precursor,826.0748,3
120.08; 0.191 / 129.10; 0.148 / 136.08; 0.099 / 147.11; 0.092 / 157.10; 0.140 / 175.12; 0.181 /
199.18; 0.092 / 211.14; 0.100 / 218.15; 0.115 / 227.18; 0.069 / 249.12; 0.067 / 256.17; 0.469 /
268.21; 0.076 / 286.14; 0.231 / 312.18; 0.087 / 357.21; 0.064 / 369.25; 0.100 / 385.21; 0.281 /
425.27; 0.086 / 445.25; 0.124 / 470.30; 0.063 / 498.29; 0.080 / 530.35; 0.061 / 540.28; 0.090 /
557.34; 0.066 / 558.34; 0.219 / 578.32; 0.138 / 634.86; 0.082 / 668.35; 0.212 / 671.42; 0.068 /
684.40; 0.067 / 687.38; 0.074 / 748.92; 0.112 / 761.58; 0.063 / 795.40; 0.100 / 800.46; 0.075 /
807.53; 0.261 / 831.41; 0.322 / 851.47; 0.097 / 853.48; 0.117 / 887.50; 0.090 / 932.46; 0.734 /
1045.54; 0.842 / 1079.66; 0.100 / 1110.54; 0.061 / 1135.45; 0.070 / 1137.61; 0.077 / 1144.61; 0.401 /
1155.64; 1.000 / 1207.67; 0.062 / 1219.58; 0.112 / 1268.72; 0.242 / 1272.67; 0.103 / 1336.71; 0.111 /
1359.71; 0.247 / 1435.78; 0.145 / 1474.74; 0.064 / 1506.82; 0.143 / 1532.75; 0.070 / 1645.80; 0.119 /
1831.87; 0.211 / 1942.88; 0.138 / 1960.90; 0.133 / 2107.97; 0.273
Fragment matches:
y1: 175.12
y2: 312.18
y4: 540.28
y5: 668.35
y7: 932.46
y8: 1045.54
y9: 1144.61
y10: 1272.67
y11: 1359.71
y12: 1474.74
y16: 1831.87
y17: 1960.90
y18: 2107.97
b3: 256.17
b4: 369.25
b16: 1645.80
y17-18: 1942.88
internal II-28: 199.18
internal II: 227.18
F immonium: 120.08
Y immonium: 136.08
Putative IDs:
#1 AAIIFEGENGDSQVLTYQDLHR - very strong
Modifications: none
Precursor mass error: -0.2 ppm
Intensity explained: 45%
Bonds covered: 15 of 21
Order not fixed by the main ion series: A1-I3, G7-G10, D19-L20

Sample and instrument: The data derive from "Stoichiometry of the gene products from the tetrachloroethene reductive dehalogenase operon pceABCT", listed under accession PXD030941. Proteins were digested with trypsin. Recorded on Orbitrap Exploris 480.